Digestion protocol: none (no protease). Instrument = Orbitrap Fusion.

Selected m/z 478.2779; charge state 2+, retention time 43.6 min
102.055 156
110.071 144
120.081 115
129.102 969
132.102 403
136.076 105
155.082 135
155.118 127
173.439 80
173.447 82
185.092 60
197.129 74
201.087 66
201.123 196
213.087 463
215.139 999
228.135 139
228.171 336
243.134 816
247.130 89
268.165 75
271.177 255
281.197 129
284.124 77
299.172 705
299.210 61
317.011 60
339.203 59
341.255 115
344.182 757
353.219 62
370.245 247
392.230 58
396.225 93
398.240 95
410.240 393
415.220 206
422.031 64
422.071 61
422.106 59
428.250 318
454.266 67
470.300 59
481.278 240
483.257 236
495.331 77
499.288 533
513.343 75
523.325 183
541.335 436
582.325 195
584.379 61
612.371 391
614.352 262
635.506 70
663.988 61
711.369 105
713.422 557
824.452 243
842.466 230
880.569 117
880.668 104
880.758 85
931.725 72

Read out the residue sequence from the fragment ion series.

The precursor, m/z 478.2779 with charge state 2+, has neutral mass 954.541 Da.

From the C-terminus, the y series, with water plus one proton (19.018) as its origin:
y1 132.102: +113.084 = L/I
y2 247.130: +115.028 = D
y3 344.182: +97.052 = P
y4 415.220: +71.038 = A
y6 614.352: +199.132 = a gap (could be A + K, in either order)
y7 713.422: +99.070 = V
y8 842.466: +129.044 = E
Last y ion to MH+: 113.08 = L/I

b ions read from the N-terminal end; the starting point is a proton (1.007):
b2 243.134: +242.127 = a gap (could be E + L/I, or K + N, in either order)
b4 470.300: +227.166 = a gap (could be K + V, in either order)
b5 541.335: +71.035 = A
b6 612.371: +71.036 = A
b8 824.452: +212.081 = a gap (could be D + P, in either order)
Delta (MH+ - H2O - last b): 113.09 = L/I

Between the cleavages of b 470.300 and y 614.352, by the precursor mass: 128.10 = K

With a calculated mass of 954.539 Da, IEVKAAPDI is the matched peptide. These steps cannot tell L from I.

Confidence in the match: very strong
What each peak is:
102.06	E immonium
132.10	y1
185.09	internal PD-CO
213.09	internal PD
215.14	a2
228.17	internal VK
243.13	b2
247.13	y2
271.18	internal KAA
284.12	internal APD
299.21	internal VKA
344.18	y3
370.25	internal VKAA
415.22	y4
428.25	internal EVKA
470.30	b4
513.34	a5
523.33	b5-H2O
541.34	b5
584.38	a6
612.37	b6
614.35	y6
713.42	y7
824.45	b8
842.47	y8